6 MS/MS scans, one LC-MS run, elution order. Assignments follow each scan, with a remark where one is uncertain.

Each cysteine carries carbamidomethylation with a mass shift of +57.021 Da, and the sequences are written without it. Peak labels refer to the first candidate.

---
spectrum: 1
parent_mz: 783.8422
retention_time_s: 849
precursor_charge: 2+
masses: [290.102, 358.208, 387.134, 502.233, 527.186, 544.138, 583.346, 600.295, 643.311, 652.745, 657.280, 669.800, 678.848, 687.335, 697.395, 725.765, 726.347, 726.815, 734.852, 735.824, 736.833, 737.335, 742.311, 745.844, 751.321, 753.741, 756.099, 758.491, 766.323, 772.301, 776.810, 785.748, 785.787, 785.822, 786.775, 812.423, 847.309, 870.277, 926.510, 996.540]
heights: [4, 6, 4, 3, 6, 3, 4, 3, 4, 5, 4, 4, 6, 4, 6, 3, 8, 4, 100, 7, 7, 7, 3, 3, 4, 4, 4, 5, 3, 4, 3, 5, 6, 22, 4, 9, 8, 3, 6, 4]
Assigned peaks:
* 358.208 = y3+ +PNK
* 583.346 = y5+ +PK
* 697.395 = y6+ +N
* 812.423 = y7+ +D
* 996.540 = y9+ +AI
* 643.311 = y12++ +SDS
* 726.815 = y13++ +S[Phospho]
* 870.277 = b8+
* 657.280 = b7-H3PO4+
* 772.301 = b8-H3PO4+
* 734.852 = precursor-H3PO4++
Suggested sequence: NS[Phospho]SDSAIDNPKPNK (confidence 55%) or NSSDS[Phospho]AIDNPKPNK (confidence 20%) or NSS[Phospho]DSAIDNPKPNK (confidence 20%)
Taxon: Homo sapiens
Neutral mass: 1565.670 Da

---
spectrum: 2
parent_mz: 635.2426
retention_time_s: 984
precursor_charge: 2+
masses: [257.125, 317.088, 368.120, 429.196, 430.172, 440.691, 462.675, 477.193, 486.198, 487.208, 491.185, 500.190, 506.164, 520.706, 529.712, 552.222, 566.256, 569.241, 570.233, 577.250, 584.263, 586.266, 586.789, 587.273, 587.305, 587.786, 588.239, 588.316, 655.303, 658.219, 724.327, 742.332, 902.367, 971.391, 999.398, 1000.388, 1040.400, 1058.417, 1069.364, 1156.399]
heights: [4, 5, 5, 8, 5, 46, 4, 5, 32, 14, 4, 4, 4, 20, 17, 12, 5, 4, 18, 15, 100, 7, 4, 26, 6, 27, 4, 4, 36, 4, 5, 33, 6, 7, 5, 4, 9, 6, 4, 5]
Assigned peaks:
* 655.303 = y5+
* 742.332 = y6+ +S
* 902.367 = y7+ +C
* 1069.364 = y8+ +S[Phospho]
* 368.120 = b3+ +SLS[Phospho]
* 724.327 = y6-H2O+
* 971.391 = y8-H3PO4+
* 486.198 = y8-H3PO4++
* 430.172 = b4-H3PO4+
Suggested sequence: SLS[Phospho]CSLEVS[Phospho]K (confidence 70%) or LSS[Phospho]CSLEVS[Phospho]K (confidence 10%) or SLS[Phospho]CS[Phospho]LEVSK (confidence 5%)
Neutral mass: 1268.471 Da

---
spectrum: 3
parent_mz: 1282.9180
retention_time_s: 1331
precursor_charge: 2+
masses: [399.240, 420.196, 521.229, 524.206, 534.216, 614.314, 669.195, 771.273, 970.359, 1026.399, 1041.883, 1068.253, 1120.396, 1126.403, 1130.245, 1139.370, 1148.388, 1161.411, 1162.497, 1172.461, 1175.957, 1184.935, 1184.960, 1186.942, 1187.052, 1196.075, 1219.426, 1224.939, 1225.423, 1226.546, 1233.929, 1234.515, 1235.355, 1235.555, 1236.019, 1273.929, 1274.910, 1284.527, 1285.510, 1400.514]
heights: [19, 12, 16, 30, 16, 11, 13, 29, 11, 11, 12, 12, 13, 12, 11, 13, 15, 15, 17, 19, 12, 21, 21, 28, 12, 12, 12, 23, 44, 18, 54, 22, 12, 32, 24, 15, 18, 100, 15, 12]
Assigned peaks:
* 534.216 = y4+
* 1139.370 = y20++
* 1225.423 = y22++ +GD
* 524.206 = b5+
* 771.273 = b7+ +CS
* 1026.399 = b10+ +PTG
* 1233.929 = precursor-H3PO4++
* 1273.929 = precursor-H2O++
Suggested sequence: DGDHVCSPTGPAS[Phospho]S[Phospho]SGEDDDEDR (confidence 30%) or DGDHVCSPTGPASS[Phospho]S[Phospho]GEDDDEDR (confidence 30%) or DGDHVCSPTGPAS[Phospho]SS[Phospho]GEDDDEDR (confidence 25%)
Taxon: Homo sapiens
Neutral mass: 2563.821 Da

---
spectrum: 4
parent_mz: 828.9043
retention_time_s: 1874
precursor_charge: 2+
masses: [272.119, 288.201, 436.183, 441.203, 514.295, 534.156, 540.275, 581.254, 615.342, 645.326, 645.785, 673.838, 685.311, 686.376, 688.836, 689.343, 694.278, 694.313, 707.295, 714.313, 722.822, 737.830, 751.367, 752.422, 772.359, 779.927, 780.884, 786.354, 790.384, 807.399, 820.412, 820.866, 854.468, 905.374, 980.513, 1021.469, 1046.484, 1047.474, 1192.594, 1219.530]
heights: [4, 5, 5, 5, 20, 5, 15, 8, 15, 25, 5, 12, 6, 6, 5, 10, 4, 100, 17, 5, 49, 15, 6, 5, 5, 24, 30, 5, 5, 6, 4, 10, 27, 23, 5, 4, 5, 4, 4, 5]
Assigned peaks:
* 694.278 = y6+
* 905.374 = y8+ +PN
* 1219.530 = y11+ +SQV
* 722.822 = y13++ +PQ
* 772.359 = y14++ +V
* 752.422 = b7+
* 807.399 = y8-H3PO4+
* 673.838 = y13-H3PO4++
* 714.313 = y13-NH3++
* 540.275 = internal PQSQV
Suggested sequence: IVPQSQVPNPES[Phospho]PGK (confidence 90%)
Formula: C69H114N19O26P
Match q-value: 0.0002
Taxon: Homo sapiens
Neutral mass: 1655.794 Da

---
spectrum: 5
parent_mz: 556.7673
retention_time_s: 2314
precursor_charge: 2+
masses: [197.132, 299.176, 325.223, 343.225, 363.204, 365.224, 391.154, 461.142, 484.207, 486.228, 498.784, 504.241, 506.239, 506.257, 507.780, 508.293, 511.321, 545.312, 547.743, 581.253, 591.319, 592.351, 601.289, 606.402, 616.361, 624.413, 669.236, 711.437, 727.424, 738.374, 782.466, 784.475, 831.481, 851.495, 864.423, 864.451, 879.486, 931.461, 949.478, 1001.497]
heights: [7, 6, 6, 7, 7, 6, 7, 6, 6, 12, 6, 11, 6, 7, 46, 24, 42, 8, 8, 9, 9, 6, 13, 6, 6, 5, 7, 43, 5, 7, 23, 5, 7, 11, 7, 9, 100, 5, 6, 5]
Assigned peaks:
* 511.321 = y5+
* 624.413 = y6+ +L
* 711.437 = y7+ +S
* 782.466 = y8+ +A
* 949.478 = y9+ +S[Phospho]
* 325.223 = y3-H2O+
* 851.495 = y9-H3PO4+
* 931.461 = y9-H2O+
* 391.154 = b4-H3PO4+
* 504.241 = b5-H3PO4+
* 601.289 = b6-H3PO4+
* 507.780 = precursor-H3PO4++
Suggested sequence: YS[Phospho]ASLPAPVK (confidence 99%)
Formula: C48H78N11O17P
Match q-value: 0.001
Taxon: Homo sapiens
Neutral mass: 1111.520 Da

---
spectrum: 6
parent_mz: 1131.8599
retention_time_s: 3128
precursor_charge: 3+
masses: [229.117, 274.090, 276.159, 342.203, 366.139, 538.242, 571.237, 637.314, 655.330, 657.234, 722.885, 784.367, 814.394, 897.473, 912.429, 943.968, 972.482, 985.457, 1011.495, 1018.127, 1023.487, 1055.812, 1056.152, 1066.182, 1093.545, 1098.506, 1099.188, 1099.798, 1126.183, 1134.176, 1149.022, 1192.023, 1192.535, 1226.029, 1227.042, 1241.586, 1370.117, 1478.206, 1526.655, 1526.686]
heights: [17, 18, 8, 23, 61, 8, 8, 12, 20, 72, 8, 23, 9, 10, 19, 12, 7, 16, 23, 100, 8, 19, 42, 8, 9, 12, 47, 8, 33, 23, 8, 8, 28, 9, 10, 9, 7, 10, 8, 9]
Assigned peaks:
* 276.159 = y2+ +EK
* 538.242 = y4+ +FD
* 637.314 = y5+ +V
* 722.885 = y13++
* 943.968 = y17++
* 972.482 = y18++ +G
* 1192.023 = y22++
* 1241.586 = y23++ +V
* 1370.117 = y25++ +EQ
* 1526.686 = y28++ +PSE
* 1018.127 = y28+++
* 1055.812 = y29+++ +L
* 229.117 = b2+ +VE
* 342.203 = b3+ +L
* 655.330 = b6+ +PSE
* 784.367 = b7+ +E
* 912.429 = b8+ +Q
* 1011.495 = b9+ +V
* 1099.188 = precursor-H3PO4+++
* 1126.183 = precursor-NH3+++
* 571.237 = internal PSEEQ
* 1056.152 = y29+++ M+1
Suggested sequence: VELPSEEQVSGS[Phospho]QGPSEEKPAPLATEVFDEK (confidence 50%) or VELPSEEQVS[Phospho]GSQGPSEEKPAPLATEVFDEK (confidence 40%)
Taxon: Homo sapiens
Neutral mass: 3392.558 Da

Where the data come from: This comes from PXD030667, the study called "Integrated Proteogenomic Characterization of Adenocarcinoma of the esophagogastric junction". Sampled organism(s): Homo sapiens. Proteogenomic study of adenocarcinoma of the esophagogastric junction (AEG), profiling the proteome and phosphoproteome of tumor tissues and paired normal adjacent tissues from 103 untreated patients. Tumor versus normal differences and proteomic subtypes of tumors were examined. Protease for the digest: trypsin. Instrument used: autoflex.